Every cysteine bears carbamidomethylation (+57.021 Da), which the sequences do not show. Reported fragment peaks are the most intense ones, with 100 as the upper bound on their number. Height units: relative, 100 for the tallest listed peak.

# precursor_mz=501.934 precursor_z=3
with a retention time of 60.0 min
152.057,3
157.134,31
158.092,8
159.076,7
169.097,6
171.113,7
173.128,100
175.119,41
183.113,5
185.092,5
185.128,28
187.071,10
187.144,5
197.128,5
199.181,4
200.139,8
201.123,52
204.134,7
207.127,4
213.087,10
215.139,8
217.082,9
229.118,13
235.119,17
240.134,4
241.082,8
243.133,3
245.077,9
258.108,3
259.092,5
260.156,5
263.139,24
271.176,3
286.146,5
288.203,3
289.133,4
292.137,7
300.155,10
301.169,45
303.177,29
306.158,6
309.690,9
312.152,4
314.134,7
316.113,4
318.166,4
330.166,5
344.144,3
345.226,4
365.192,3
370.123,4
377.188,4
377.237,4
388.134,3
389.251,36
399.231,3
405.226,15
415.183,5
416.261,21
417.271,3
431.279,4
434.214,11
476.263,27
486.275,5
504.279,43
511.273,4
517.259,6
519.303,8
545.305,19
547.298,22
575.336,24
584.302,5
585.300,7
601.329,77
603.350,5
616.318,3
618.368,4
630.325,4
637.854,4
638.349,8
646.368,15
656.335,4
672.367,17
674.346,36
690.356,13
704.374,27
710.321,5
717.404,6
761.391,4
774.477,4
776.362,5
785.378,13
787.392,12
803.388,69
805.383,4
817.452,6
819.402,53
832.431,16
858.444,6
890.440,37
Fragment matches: [(175.119, "y1 +R"), (288.203, "y2 +I"), (389.251, "y3 +T"), (504.279, "y4 +D"), (601.329, "y5 +P"), (301.169, "y5(2+)"), (672.367, "y6 +A"), (787.392, "y7 +D"), (240.134, "b3 +AAP"), (434.214, "b5 +HG"), (547.298, "b6 +I"), (646.368, "b7 +V"), (717.404, "b8 +A"), (832.431, "b9 +D"), (158.092, "y1-NH3"), (271.176, "y2-NH3"), (584.302, "y5-NH3"), (656.335, "b14-H2O(2+)"), (519.303, "a6"), (618.368, "a7"), (258.108, "int. ADA"), (306.158, "int. APH"), (312.152, "int. DTI-H2O"), (314.134, "int. PDT"), (330.166, "int. DTI"), (405.226, "int. PHGI")]
Peptide: AAPHGIVADAPDTIR - high
Calculated monoisotopic mass: 1502.7841 Da
Explained intensity: 31%
Protein: Hpr serine kinase/phosphatase domain protein (SPO0712, Q5LVI9)
Protein positions: 82-96
Order not fixed by the main ion series: A1-P3, H4-G5

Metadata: Species in the dataset: Alteromonas macleodii and Ruegeria pomeroyi DSS-3. Sample details: strain: DSS-3; material: cells; medium: glucose + acetate. Digestion protease: trypsin. Spectrometer: Orbitrap Fusion.